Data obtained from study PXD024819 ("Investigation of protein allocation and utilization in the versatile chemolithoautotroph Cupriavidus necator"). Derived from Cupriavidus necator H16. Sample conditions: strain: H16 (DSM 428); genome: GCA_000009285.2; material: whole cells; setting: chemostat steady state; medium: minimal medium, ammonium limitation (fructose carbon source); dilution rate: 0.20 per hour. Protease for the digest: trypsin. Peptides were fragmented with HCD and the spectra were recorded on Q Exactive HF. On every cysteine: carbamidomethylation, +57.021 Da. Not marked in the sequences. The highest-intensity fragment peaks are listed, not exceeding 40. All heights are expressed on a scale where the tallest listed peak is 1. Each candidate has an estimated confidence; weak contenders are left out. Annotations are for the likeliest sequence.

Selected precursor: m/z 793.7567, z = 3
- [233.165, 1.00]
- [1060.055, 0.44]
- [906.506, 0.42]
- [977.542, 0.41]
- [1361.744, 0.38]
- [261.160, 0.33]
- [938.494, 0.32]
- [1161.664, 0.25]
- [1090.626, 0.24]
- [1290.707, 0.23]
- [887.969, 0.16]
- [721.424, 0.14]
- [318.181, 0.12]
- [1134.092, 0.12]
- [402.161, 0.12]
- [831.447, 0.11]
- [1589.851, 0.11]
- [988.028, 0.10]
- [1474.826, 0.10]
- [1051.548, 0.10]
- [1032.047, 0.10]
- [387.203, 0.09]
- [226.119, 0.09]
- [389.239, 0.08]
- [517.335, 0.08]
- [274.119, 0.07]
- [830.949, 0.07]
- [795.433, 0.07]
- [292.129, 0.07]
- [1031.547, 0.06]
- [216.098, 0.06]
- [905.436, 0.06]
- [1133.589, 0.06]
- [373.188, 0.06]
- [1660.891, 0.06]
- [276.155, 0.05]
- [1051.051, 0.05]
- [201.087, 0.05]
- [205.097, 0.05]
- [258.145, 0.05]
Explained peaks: 276.155 is y2 +EK, 389.239 is y3 +L, 517.335 is y4 +K, 721.424 is y6 +GF, 906.506 is y8 +GQ, 977.542 is y9 +A, 1090.626 is y10 +L, 1161.664 is y11 +A, 1290.707 is y12 +E, 1361.744 is y13 +A, 1474.826 is y14 +I, 1589.851 is y15 +D, 795.433 is y15^2+, 1660.891 is y16 +A, 830.949 is y16^2+, 887.969 is y17^2+ +N, 938.494 is y18^2+ +T, 988.028 is y19^2+ +V, 1031.547 is y20^2+ +S, 1060.055 is y21^2+ +G, 1133.589 is y22^2+ +F, 261.160 is b2 +LF, 318.181 is b3 +G, 905.436 is b9, 258.145 is y2-H2O, 1051.051 is y21-H2O^2+, 1051.548 is y21-NH3^2+, 387.203 is b4-H2O, 233.165 is a2, 201.087 is internal AE, 205.097 is internal FG, 216.098 is internal TN, 274.119 is internal FGS-H2O, 292.129 is internal FGS, 402.161 is internal TNAD, 831.447 is y16^2+ isotope, 1032.047 is y20^2+ isotope, 1134.092 is y22^2+ isotope
Assignment: LFGSVTNADIAEALAGQGFKLEK [confident, 99%]
Mods: none; Molecular formula: C107H171N27O34; Theoretical neutral mass: 2378.2482 Da; Mass error: +0.0 ppm; Share of listed intensity explained: 98%; Bonds covered: 19 of 22; From protein: Large ribosomal subunit protein bL9 (rplI, Q0K9E8); Protein positions: 89-111; Protein's organism: Cupriavidus necator; Precursor neutral mass: 2378.248 Da; Order not shown by the fragments: G16-Q17, G18-F19, E22-K23